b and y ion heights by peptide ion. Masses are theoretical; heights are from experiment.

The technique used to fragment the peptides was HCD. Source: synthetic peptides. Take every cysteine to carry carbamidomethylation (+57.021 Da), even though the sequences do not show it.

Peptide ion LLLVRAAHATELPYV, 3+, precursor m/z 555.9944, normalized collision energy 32
118.086 [190] y1
227.175 [30] b2
281.150 [40] y2
378.202 [50] y3
437.785 [90] b8^2
473.303 [100] b9^2
523.827 [150] b10^2
588.348 [999] b11^2
644.890 [500] b12^2
693.417 [80] b13^2
737.503 [40] b7
774.948 [10] b14^2
874.562 [40] b8
945.599 [30] b9
1175.690 [30] b11
1288.774 [30] b12

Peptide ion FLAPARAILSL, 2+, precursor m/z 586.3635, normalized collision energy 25
132.102 [60] y1
219.134 [320] y2
261.160 [619] b2
332.197 [250] b3
420.769 [280] y8^2
456.287 [220] y9^2
477.300 [50] b9^2
512.829 [10] y10^2
520.816 [70] b10^2
672.440 [10] y6
727.425 [20] b7
743.477 [20] y7
840.530 [999] y8
911.567 [659] y9
953.593 [300] b9
1024.651 [30] y10
1040.625 [60] b10

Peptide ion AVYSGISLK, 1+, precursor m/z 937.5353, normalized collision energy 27
147.113 [110] y1
347.229 [999] y3
421.208 [220] b4
478.230 [340] b5
517.334 [480] y5
591.314 [480] b6
604.366 [509] y6
678.346 [300] b7
767.430 [679] y7
791.430 [250] b8

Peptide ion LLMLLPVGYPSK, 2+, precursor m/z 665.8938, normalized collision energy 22
227.175 [310] b2
331.198 [130] y3
358.216 [260] b3
374.205 [10] y7^2
430.747 [10] y8^2
471.300 [360] b4
494.261 [20] y4
551.282 [30] y5
552.810 [130] y10^2
584.384 [320] b5
609.352 [20] y11^2
650.351 [10] y6
747.404 [999] y7
860.488 [260] y8
973.572 [170] y9
1000.590 [40] b9
1104.612 [250] y10

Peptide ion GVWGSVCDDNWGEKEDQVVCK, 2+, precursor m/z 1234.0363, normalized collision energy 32
147.113 [80] y1
307.143 [999] y2
343.176 [60] b3
400.198 [170] b4
406.212 [480] y3
487.230 [130] b5
505.280 [160] y4
586.298 [50] b6
633.339 [140] y5
746.329 [50] b7
748.366 [140] y6
877.408 [110] y7
941.391 [150] y15^2
990.925 [50] y16^2
1005.503 [180] y8
1034.441 [60] y17^2
1062.952 [170] y18^2
1134.546 [60] y9
1155.991 [200] y19^2
1191.567 [300] y10
1276.505 [40] b11
1377.647 [70] y11
1491.690 [120] y12
1590.664 [40] b14
1606.717 [100] y13
1719.707 [40] b15
1721.744 [50] y14
1881.774 [80] y15

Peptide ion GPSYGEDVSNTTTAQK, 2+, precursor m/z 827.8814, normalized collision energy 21
147.113 [140] y1
155.081 [86] b2
242.114 [193] b3
275.171 [150] y2
346.208 [183] y3
405.177 [183] b4
447.256 [172] y4
462.198 [97] b5
548.304 [161] y5
591.241 [193] b6
625.797 [21] y12^2
649.352 [140] y6
706.268 [172] b7
707.328 [365] y13^2
750.844 [150] y14^2
763.394 [193] y7
799.371 [97] y15^2
805.336 [473] b8
850.427 [999] y8
892.368 [86] b9
949.495 [269] y9
1006.411 [43] b10
1064.522 [408] y10
1107.459 [54] b11
1193.564 [204] y11
1208.507 [64] b12
1250.586 [677] y12
1309.554 [54] b13
1380.591 [43] b14
1413.649 [129] y13
1500.681 [129] y14
1508.650 [86] b15

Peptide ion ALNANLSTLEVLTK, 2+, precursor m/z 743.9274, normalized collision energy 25
147.113 [50] y1
185.128 [170] b2
248.160 [130] y2
299.171 [330] b3
361.245 [170] y3
370.208 [190] b4
460.313 [100] y4
484.251 [130] b5
559.327 [10] y10^2
589.356 [110] y5
597.336 [200] b6
651.867 [130] y12^2
684.367 [30] b7
702.440 [100] y6
708.409 [30] y13^2
803.487 [210] y7
890.519 [999] y8
898.499 [10] b9
1003.603 [360] y9
1027.542 [20] b10
1117.646 [519] y10
1126.610 [30] b11
1188.683 [230] y11
1239.694 [10] b12
1302.726 [190] y12

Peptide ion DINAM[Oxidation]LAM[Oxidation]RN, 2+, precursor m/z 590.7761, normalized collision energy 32
133.061 [480] y1
229.118 [829] b2
289.162 [330] y2
343.161 [759] b3
384.181 [180] y6^2
414.198 [460] b4
419.699 [80] y7^2
436.197 [480] y3
476.721 [170] y8^2
507.234 [999] y4
524.749 [50] b9^2
561.234 [120] b5
620.318 [989] y5
767.354 [729] y6
838.391 [529] y7
952.434 [500] y8

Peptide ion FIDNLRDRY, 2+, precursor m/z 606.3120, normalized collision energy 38
182.081 [674] y1
261.160 [256] b2
338.182 [906] y2
376.187 [232] b3
418.722 [999] y6^2
453.209 [325] y3
476.236 [116] y7^2
515.775 [209] b8^2
532.778 [116] y8^2
759.415 [116] b6
874.442 [558] b7

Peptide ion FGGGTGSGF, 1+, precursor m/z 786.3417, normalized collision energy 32
166.086 [659] y1
205.097 [681] b2
223.108 [999] y2
262.119 [590] b3
310.140 [636] y3
319.140 [681] b4
367.161 [522] y4
420.188 [681] b5
468.209 [840] y5
477.209 [431] b6
525.230 [363] y6
564.241 [636] b7
582.252 [386] y7
621.263 [409] b8
639.273 [522] y8

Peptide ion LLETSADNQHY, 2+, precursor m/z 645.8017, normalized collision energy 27
227.175 [849] b2
319.140 [200] y2
356.218 [190] b3
417.672 [40] y7^2
447.199 [30] y3
457.266 [70] b4
468.196 [40] y8^2
532.718 [40] y9^2
544.298 [20] b5
555.265 [10] b10^2
561.242 [180] y4
589.260 [50] y10^2
676.269 [290] y5
747.306 [340] y6
834.338 [559] y7
935.385 [809] y8
1064.428 [999] y9
1177.512 [120] y10

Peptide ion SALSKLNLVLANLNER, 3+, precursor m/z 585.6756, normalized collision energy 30
159.076 [160] b2
175.119 [50] y1
272.160 [50] b3
304.162 [30] y2
323.169 [20] y5^2
357.711 [50] b7^2
358.688 [20] y6^2
359.193 [30] b4
414.253 [200] b8^2
415.230 [90] y7^2
418.204 [200] y3
463.787 [130] b9^2
487.287 [20] b5
520.329 [50] b10^2
531.289 [160] y4
555.848 [10] b11^2
600.372 [40] b6
645.331 [559] y5
698.917 [20] y12^2
714.414 [200] b7
716.369 [789] y6
742.433 [90] y13^2
790.954 [20] b15^2
798.975 [150] y14^2
827.499 [689] b8
829.453 [999] y7
926.567 [300] b9
928.521 [90] y8
1039.651 [30] b10
1041.605 [10] y9
1155.648 [20] y10